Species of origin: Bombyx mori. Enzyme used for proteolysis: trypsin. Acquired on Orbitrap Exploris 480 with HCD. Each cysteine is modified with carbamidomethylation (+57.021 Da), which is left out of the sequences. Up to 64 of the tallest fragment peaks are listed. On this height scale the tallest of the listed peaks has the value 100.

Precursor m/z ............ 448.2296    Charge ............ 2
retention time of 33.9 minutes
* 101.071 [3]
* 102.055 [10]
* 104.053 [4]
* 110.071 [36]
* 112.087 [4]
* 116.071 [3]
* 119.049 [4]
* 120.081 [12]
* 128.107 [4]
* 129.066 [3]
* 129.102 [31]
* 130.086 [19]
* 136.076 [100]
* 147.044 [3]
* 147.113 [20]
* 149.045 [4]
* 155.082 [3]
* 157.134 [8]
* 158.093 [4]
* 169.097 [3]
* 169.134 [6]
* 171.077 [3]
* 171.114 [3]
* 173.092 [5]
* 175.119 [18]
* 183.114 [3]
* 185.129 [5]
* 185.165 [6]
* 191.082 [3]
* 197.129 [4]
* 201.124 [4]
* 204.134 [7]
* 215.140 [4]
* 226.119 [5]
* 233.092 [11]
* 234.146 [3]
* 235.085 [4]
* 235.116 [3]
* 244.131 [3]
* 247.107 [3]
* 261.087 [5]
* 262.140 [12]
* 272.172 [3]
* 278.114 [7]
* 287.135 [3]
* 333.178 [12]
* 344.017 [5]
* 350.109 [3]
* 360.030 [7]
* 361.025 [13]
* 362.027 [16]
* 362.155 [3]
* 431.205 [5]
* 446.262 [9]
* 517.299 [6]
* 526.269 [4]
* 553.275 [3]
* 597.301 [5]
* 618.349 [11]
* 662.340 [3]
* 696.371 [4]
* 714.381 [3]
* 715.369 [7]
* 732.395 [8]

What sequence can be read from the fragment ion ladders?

Neutral precursor mass: 894.445 Da, from m/z 448.2296 at charge 2+.

y series, read from the C-terminus, beginning at water plus a proton (19.018):
y1 147.113: +128.095 = K
y2 262.140: +115.027 = D
y3 333.178: +71.038 = A
y4 446.262: +113.084 = L/I
y5 517.299: +71.037 = A
y6 618.349: +101.050 = T
y7 732.395: +114.046 = N
What is left from the last y ion to MH+: 163.06 = Y

YNTALADK is the matched peptide, and its calculated mass is 894.445 Da. The mass differences alone cannot distinguish L from I.

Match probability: 0.99
Assignments:
129.102  y1-H2O
130.086  y1-NH3
136.076  Imm-Y
147.113  y1
155.082  internal-TA-H2O
157.134  internal-AL-CO
173.092  internal-TA
185.129  internal-AL
244.131  y2-H2O
261.087  b2-NH3
262.140  y2
278.114  b2
287.135  internal-NTA
333.178  y3
446.262  y4
517.299  y5
618.349  y6
714.381  y7-H2O
715.369  y7-NH3
732.395  y7